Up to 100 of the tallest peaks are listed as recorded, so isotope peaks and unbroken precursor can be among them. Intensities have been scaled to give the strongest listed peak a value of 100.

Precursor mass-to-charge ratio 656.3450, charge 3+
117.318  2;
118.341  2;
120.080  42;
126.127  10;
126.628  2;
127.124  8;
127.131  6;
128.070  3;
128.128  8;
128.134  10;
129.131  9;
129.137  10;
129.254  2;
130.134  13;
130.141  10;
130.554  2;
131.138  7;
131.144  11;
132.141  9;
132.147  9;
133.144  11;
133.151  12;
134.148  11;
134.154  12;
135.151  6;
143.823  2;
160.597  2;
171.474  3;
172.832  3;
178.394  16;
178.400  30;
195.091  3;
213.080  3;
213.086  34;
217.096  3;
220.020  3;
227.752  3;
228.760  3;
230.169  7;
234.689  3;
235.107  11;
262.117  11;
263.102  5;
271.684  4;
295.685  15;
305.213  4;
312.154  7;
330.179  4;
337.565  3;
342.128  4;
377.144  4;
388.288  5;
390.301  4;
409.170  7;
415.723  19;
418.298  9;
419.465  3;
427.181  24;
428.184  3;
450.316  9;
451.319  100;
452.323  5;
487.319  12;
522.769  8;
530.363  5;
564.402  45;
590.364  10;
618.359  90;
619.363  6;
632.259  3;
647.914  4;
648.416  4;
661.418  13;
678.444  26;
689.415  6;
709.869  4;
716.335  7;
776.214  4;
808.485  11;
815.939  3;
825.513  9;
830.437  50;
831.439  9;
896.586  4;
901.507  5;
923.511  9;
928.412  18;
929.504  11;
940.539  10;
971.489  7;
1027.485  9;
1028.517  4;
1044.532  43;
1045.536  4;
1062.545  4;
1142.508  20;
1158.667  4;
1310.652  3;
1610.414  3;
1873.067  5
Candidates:
1) [TMTpro]-IS[Phospho]MPDVDFNLK[TMTpro] [99%]
Modifications: a TMTpro tag on the N-terminus, phosphorylation on S2 and a TMTpro tag on K11 | Chemical formula: C73[13C]14H142N15[15N]4O27PS | Calculated monoisotopic mass: 1966.0132 Da | Cleavages seen: 8 of 10 | Protein: Neuroblast differentiation-associated protein AHNAK (AHNAK, Q09666) | Position in protein: 2312-2322 | Species: Homo sapiens | Residues whose order the peaks leave open: S2-M3, P4-D5
Peak identities: imm F 120.080, reporter ion 126.127, reporter ion 127.124, reporter ion 127.131, reporter ion 128.128, reporter ion 128.134, reporter ion 129.131, reporter ion 129.137, reporter ion 130.134, reporter ion 130.141, reporter ion 131.138, reporter ion 131.144, reporter ion 132.141, reporter ion 132.147, reporter ion 133.144, reporter ion 133.151, reporter ion 134.148, reporter ion 134.154, reporter ion 135.151, int. PD 213.086, int. DF-CO 235.107, int. FN 262.117, int. DF 263.102, tag ion 305.213, int. PDV 312.154, int. DFN 377.144, a1 390.301, b1 418.298, int. PDVD 427.181, int. PDVD 13C 428.184, y1 451.319, y1 13C 452.323, b2-H3PO4 487.319, y2 564.402, b3-H3PO4 618.359, b3-H3PO4 13C 619.363, y3-NH3 661.418, y3 678.444, b3 716.335, y4-NH3 808.485, y4 825.513, b5-H3PO4 830.437, b5-H3PO4 13C 831.439, y5-NH3 923.511, b5 928.412, b6-H3PO4 929.504, y5 940.539, b6 1027.485, b7-H3PO4 1044.532, b7-H3PO4 13C 1045.536, b7 1142.508

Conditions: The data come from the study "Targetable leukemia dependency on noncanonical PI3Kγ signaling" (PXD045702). The sample comes from Homo sapiens. Recorded for this sample: extract: phosphopeptide enrichment (Fe-NTA). The peptides result from digestion with trypsin. These are HCD spectra acquired on Orbitrap Fusion Lumos.